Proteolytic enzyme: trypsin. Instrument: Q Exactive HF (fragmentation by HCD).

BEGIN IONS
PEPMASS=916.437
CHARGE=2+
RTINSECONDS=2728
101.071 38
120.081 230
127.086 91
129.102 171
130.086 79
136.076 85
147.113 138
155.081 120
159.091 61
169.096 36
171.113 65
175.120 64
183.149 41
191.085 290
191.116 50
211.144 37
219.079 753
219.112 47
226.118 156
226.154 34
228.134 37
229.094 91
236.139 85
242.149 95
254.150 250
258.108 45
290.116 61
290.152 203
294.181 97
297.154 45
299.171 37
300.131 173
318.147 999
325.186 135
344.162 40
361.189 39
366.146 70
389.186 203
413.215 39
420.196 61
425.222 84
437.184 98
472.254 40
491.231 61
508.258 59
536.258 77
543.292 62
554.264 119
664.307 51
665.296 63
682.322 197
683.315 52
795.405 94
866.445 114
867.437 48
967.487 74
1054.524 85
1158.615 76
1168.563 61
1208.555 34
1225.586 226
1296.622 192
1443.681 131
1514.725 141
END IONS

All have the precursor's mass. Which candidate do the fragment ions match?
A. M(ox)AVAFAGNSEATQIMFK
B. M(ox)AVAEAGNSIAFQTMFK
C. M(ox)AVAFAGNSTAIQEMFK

Answer: C
Match counts for b and y ions: 15 for A, 8 for B and 19 for C.

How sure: 99%
Matched peaks:
- y1, 147.11
- y2, 294.18
- y3, 425.22
- y4, 554.26
- y5, 682.32
- y6, 795.41
- y7, 866.45
- y8, 967.49
- y9, 1054.52
- y10, 1168.56
- y11, 1225.59
- y12, 1296.62
- y13, 1443.68
- y14, 1514.73
- b2, 219.08
- b3, 318.15
- b4, 389.19
- b5, 536.26
- b7, 664.31
- y1-H2O, 129.10
- y1-NH3, 130.09
- y5-NH3, 665.30
- y11-NH3, 1208.56
- b2-CH4SO, 155.08
- b3-CH4SO, 254.15
- b4-CH4SO, 325.19
- b5-CH4SO, 472.25
- b6-CH4SO, 543.29
- a2, 191.09
- a3, 290.15
- a4, 361.19
- a5, 508.26
- int AV, 171.11
- int AF-CO, 191.12
- int AF, 219.11
- int IQ, 242.15
- int QE, 258.11
- Q immonium, 101.07
- F immonium, 120.08